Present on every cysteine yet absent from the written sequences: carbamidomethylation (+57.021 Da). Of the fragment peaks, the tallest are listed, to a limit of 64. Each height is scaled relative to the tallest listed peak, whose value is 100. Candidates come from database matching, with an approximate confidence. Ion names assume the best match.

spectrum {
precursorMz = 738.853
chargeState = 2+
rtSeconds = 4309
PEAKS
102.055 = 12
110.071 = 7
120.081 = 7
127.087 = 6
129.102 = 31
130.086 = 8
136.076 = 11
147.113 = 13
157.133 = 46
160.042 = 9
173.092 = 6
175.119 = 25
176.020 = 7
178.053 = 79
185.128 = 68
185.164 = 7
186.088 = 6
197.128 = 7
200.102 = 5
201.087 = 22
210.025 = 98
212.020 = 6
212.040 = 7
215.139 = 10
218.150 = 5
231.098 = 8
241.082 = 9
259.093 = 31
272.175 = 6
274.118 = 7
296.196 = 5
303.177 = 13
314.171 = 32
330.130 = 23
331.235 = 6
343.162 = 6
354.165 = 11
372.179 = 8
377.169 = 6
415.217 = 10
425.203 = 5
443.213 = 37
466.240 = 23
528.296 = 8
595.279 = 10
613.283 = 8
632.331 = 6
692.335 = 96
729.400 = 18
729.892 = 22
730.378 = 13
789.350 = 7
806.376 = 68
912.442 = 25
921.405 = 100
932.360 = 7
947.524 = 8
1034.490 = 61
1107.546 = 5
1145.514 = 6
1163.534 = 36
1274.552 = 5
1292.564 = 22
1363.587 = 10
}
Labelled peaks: 102.055 is imm(E) | 136.076 is imm(Y) | 157.133 is a2 | 173.092 is int(AE-CO) | 175.119 is y1 | 185.128 is b2 | 201.087 is int(AE) | 231.098 is int(EE-CO) | 241.082 is int(EE-H2O) | 259.093 is int(EE) | 303.177 is y2 | 314.171 is b3 | 330.130 is int(AEE) | 343.162 is int(IDN) | 354.165 is int(EEI-H2O) | 372.179 is int(EEI) | 415.217 is a4 | 425.203 is b4-H2O | 443.213 is b4 | 466.240 is y3 | 595.279 is y4 | 692.335 is y5 | 789.350 is y6-NH3 | 806.376 is y6 | 921.405 is y7 | 1034.490 is y8 | 1145.514 is y9-H2O | 1163.534 is y9 | 1274.552 is y10-H2O | 1292.564 is y10
Proposed peptide: LAEEIDNPEYQR (firm)
Mods: none
Formula: C63H97N17O24
Monoisotopic mass: 1475.6892 Da
Explained intensity: 63%
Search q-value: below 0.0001
Observed mass: 1475.691 Da

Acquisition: Material from Arabidopsis thaliana was analysed. Sample details: material: seedlings, GFP immunoprecipitate. Proteins were proteolysed with trypsin. The peptides were measured on Q Exactive Plus.